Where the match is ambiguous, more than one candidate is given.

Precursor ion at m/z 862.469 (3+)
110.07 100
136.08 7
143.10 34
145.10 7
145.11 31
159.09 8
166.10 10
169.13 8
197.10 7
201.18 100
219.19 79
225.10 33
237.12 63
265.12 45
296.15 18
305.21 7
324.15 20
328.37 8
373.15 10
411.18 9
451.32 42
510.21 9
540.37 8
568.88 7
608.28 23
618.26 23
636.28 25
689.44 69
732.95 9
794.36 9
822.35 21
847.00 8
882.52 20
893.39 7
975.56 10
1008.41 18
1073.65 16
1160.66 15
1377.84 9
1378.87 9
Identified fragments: 110.07: H immonium, 136.08: Y immonium, 159.09: W immonium, 197.10: internal-SH-CO, 225.10: internal-SH, 237.12: a2, 265.12: b2, 296.15: internal-HW-CO, 305.21: tag ion, 324.15: internal-HW, 373.15: internal-WAD, 411.18: internal-SHW, 451.32: y1, 540.37: y4^2, 568.88: y5^2, 608.28: a5, 618.26: b5-H2O, 636.28: b5, 689.44: y8^2, 732.95: y9^2, 794.36: a6, 822.35: b6, 847.00: y11^2, 882.52: y12^2, 893.39: b7, 975.56: y13^2, 1008.41: b8, 1377.84: y8
Peptide: TYFSHWADLSPGSGPVK[iTRAQ8plex]K[iTRAQ8plex] [very high]
Monoisotopic mass: 2584.3899 Da | Matched intensity: 66% | Species: Ctenopharyngodon idella | Precursor neutral mass: 2584.385 Da | Residues whose order the peaks leave open: T1-Y2, F3-H5, P11-S13, P15-K17

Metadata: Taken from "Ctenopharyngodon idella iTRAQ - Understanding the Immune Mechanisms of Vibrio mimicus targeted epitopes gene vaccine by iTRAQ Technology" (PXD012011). The sample comes from Ctenopharyngodon idella. Proteolysis: trypsin. Source instrument: Q Exactive.